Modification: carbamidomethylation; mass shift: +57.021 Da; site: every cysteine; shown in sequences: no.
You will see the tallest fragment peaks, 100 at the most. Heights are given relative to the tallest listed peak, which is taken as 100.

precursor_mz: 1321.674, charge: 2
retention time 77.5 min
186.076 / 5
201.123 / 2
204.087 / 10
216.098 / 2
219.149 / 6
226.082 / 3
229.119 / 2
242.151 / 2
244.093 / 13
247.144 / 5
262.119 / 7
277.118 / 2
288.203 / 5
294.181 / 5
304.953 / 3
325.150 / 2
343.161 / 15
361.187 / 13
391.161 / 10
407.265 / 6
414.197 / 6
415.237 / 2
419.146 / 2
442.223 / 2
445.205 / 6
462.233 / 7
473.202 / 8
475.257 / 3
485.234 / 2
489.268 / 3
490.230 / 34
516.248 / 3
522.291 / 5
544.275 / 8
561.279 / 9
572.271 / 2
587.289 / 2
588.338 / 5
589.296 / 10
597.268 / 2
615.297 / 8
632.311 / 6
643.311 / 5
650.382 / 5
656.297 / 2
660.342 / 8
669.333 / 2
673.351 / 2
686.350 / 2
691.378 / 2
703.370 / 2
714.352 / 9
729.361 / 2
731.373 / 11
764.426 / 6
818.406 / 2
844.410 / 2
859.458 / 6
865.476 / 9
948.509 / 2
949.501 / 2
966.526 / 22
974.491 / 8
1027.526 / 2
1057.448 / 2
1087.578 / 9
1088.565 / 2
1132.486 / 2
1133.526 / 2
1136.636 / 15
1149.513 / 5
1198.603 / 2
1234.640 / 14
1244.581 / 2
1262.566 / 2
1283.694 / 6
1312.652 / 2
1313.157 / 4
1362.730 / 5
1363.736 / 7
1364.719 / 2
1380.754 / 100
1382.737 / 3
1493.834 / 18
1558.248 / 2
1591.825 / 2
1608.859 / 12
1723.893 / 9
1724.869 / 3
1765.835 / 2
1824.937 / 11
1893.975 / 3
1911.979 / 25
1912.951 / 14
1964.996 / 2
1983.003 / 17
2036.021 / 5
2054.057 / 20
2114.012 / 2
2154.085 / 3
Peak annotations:
294.18,y2 +FK
407.27,y3 +L
522.29,y4 +D
650.38,y5 +K
764.43,y6 +N
865.48,y7 +T
966.53,y8 +T
1136.64,y10 +GI
1283.69,y11 +F
1380.75,y12 +P
1493.83,y13 +I
1608.86,y14 +D
1723.89,y15 +D
1824.94,y16 +T
1911.98,y17 +S
1983.00,y18 +A
2054.06,y19 +A
1027.53,y19(2+)
1198.60,y22(2+) +NEV
247.14,b2 +VF
361.19,b3 +N
490.23,b4 +E
589.30,b5 +V
660.34,b6 +A
731.37,b7 +A
818.41,b8 +S
1149.51,b11 +TDD
948.51,y8-H2O
949.50,y8-NH3
1362.73,y12-H2O
1363.74,y12-NH3
1591.83,y14-NH3
1893.98,y17-H2O
1965.00,y18-H2O
2036.02,y19-H2O
473.20,b4-NH3
572.27,b5-NH3
643.31,b6-NH3
714.35,b7-NH3
1132.49,b11-NH3
1244.58,b12-H2O
219.15,a2
462.23,a4
1312.65,precursor-H2O(2+)
1313.16,precursor-NH3(2+)
201.12,int. EV-CO
216.10,int. TN
226.08,int. NE-H2O
229.12,int. EV
242.15,int. VAA
244.09,int. NE
262.12,int. FN
325.15,int. NEV-H2O
343.16,int. NEV
391.16,int. FNE
414.20,int. NEVA
415.24,int. IPFG
Candidate peptides: {"VFNEVAASTDDIPFGITTNKDLFK": "very high, 99%"}
Modifications: none
Cleavages seen: 20 of 23
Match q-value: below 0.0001
Protein: Protein disulfide-isomerase (DPMN_032325, A0A9D4M3R1)
Taxon: Dreissena polymorpha
Observed mass: 2641.333 Da
Stretches of unproven order: V1-F2, G15-I16, F23-K24

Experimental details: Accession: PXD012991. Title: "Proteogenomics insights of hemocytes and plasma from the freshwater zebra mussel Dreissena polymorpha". This sample is of Dreissena polymorpha origin. The peptides result from digestion with trypsin. Spectra from Q Exactive.